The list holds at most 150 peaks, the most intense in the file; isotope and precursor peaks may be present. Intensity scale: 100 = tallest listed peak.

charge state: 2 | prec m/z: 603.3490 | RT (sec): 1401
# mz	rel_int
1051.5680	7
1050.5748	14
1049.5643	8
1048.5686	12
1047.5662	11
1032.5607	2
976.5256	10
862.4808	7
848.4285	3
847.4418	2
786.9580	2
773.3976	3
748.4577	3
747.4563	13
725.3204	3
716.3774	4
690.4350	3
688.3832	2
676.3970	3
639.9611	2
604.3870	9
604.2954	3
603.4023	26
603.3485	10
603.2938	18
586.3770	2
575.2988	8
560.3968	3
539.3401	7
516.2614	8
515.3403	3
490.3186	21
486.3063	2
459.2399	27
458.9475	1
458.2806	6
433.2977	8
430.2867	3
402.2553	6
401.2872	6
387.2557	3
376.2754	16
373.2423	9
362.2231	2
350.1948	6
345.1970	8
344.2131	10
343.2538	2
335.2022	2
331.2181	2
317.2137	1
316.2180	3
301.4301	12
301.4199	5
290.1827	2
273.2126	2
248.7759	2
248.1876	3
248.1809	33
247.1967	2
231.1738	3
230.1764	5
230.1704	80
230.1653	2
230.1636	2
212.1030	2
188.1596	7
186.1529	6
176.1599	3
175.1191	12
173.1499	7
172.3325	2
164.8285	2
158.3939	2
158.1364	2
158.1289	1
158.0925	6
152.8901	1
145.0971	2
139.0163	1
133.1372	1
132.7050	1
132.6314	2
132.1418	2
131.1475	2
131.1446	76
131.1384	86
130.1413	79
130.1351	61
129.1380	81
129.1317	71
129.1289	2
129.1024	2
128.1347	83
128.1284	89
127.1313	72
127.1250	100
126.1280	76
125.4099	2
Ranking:
- (+229.16)-NDGSIGGK(+229.16)	99%
Chemical formula: C45[13C]8H90N12[15N]2O17
Precursor mass error: +1.4 ppm
Cleavages seen: 6 of 7
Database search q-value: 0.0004
Protein's organism: Mus musculus
Neutral mass: 1204.683 Da
Assignments: reporter ion (126.1280), reporter ion (127.1250), reporter ion (127.1313), reporter ion (128.1284), reporter ion (128.1347), reporter ion (129.1289), reporter ion (129.1317), reporter ion (129.1380), reporter ion (130.1351), reporter ion (130.1413), reporter ion (131.1384), reporter ion (131.1446), reporter ion (131.1475), reporter ion M+1 (132.1418), cleaved tag (230.1704), cleaved tag M+1 (231.1738), a1 (316.2180), b1 (344.2131), y1 (376.2754), y2 (433.2977), b2 (459.2399), y3 (490.3186), b3 (516.2614), y4-NH3 (586.3770), precursor^2 (603.3485), a5 (688.3832), y5 (690.4350), b5 (716.3774), y6 (747.4563), y6 M+1 (748.4577), b6 (773.3976), y7 (862.4808)

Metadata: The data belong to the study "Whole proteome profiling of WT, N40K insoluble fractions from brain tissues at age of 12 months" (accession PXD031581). The specimen is from Mus musculus. Recorded for this sample: run type: fraction series; material: hippocampus; time: 12 months of age; extract: RIPA-insoluble fraction (8 M urea, 2% SDS); tmt mix: wild type and N40K transgenic; fraction: 36. Proteins were digested with trypsin. Instrument = Q Exactive HF; fragmentation = HCD.